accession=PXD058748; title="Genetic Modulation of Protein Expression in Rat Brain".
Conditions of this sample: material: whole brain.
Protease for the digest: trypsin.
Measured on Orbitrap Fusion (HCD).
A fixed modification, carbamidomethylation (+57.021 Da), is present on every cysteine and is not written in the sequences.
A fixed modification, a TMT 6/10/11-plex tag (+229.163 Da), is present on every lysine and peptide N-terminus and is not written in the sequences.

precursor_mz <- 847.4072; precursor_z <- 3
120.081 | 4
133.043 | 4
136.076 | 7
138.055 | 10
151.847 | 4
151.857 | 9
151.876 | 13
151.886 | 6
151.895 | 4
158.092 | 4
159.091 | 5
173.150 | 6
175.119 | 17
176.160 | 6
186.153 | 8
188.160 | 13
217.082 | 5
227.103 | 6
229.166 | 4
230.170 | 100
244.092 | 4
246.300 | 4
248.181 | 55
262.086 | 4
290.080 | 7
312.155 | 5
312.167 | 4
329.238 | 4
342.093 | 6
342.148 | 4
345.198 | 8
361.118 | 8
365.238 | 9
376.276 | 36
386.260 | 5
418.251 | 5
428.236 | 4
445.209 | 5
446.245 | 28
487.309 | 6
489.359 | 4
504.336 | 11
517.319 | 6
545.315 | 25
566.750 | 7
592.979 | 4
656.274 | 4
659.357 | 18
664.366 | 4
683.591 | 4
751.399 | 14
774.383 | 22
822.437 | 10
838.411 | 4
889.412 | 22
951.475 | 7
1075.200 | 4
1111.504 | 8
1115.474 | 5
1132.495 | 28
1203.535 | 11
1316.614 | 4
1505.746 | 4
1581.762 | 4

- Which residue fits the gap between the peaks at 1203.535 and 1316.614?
  The gap amounts to 113.079; the matching residue is leucine or isoleucine (L/I) at residue mass 113.084.

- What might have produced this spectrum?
  SEVNDDQDAILCEASCQK
Conf.: 0.99
Alternative assignments: n/a

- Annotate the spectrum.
  133.043 → imm C(cam)
230.170 → tag ion
244.092 → int DQ
262.086 → int CE-CO
290.080 → int CE
361.118 → int CEA
376.276 → y1
418.251 → a2
428.236 → b2-H2O
446.245 → b2
487.309 → y2-NH3
504.336 → y2
517.319 → a3
545.315 → b3
659.357 → b4
664.366 → y3
751.399 → y4
774.383 → b5
822.437 → y5
889.412 → b6
951.475 → y6
1111.504 → y7
1115.474 → b8-NH3
1132.495 → b8
1203.535 → b9
1316.614 → b10

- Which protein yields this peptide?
  Pygopus 2 (Pygo2, F7FJP2), residues 334 to 351.

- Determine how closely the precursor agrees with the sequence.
  The calculated m/z is 847.4051, so the error is +2.4 ppm.